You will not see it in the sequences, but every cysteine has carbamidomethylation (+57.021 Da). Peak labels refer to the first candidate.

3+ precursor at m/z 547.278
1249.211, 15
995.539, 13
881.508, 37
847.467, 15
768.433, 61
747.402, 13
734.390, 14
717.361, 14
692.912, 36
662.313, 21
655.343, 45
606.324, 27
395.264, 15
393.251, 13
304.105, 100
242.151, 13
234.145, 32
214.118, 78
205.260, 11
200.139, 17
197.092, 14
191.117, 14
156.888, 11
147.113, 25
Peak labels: 147.113 -> y1 +K; 234.145 -> y2 +S; 606.324 -> y5 +QMI; 734.390 -> y6 +Q; 847.467 -> y7 +L; 662.313 -> b7; 717.361 -> y6-NH3; 191.117 -> a2
Putative IDs:
1) FAGGSLEMLQQMISK	0.90
Mods: none; Formula: C71H118N18O22S2; Calculated monoisotopic mass: 1638.8109 Da; Explained intensity: 25%; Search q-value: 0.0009; Organism: Bos taurus

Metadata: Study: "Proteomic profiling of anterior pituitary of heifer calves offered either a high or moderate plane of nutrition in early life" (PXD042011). The material is from Bos taurus. Proteolysis: trypsin. The spectra come from Q Exactive HF, and fragmentation was by HCD.